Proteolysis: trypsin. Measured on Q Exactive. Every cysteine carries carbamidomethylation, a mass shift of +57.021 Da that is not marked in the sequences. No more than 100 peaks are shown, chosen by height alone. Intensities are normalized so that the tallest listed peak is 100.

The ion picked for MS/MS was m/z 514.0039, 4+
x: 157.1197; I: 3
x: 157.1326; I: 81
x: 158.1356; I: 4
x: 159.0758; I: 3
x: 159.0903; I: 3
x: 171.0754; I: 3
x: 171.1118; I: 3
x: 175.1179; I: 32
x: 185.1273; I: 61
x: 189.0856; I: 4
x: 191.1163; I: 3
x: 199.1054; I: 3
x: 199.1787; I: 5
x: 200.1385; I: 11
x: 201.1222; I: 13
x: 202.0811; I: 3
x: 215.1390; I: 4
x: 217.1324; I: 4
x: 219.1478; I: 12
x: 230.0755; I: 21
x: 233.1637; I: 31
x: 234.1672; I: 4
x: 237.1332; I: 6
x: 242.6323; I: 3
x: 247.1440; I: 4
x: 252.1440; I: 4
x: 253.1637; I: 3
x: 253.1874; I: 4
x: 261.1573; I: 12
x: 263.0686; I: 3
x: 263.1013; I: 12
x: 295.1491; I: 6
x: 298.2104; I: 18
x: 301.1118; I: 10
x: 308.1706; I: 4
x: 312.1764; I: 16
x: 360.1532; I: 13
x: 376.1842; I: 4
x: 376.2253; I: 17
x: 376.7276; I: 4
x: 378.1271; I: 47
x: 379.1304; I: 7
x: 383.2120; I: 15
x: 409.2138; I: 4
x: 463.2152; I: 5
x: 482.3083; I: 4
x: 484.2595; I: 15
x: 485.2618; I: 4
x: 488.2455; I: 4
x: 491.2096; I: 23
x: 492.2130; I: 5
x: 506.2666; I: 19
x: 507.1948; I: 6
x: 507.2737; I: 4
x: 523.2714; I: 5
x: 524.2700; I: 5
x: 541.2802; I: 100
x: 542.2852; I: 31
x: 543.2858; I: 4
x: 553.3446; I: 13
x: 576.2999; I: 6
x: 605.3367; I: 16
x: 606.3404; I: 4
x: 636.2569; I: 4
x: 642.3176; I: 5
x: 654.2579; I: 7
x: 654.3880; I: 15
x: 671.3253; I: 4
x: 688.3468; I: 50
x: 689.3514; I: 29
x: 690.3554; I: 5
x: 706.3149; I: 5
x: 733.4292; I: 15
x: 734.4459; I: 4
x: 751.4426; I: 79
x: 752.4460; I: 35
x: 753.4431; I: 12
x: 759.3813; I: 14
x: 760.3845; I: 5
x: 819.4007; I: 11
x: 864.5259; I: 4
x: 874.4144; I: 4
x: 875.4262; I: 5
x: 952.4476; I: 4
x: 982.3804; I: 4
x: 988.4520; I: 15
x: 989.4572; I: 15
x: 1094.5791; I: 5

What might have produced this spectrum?
1. LAKPFDMYVNDAFGTAHR	high

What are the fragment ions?
157.1326 a2, 158.1356 a2 isotope, 159.0758 internal GT, 175.1179 y1, 185.1273 b2, 200.1385 internal AK, 202.0811 internal ND-CO, 230.0755 internal ND, 242.6323 y4++, 263.1013 internal FD, 295.1491 y2-NH3, 301.1118 internal NDA, 312.1764 y2, 360.1532 internal PFD, 383.2120 y3, 484.2595 y4, 485.2618 y4 isotope, 488.2455 internal KPFD, 523.2714 y5-H2O, 541.2802 y5, 542.2852 y5 isotope, 543.2858 y5 2nd isotope, 654.2579 internal PFDMY, 671.3253 y6-NH3, 688.3468 y6, 689.3514 y6 isotope, 690.3554 y6 2nd isotope, 759.3813 y7, 760.3845 y7 isotope, 874.4144 y8, 988.4520 y9, 989.4572 y9 isotope

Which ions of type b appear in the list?
b2.

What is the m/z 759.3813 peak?
m/z 759.3813 corresponds to y7, i.e. the last 7 residues (AFGTAHR), charge 1+.

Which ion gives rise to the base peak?
The peak at m/z 541.2802 comes from y5, that is, the last 5 residues (GTAHR), charge 1+.

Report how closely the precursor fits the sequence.
From the calculated m/z, 514.0045, an error of -1.1 ppm follows.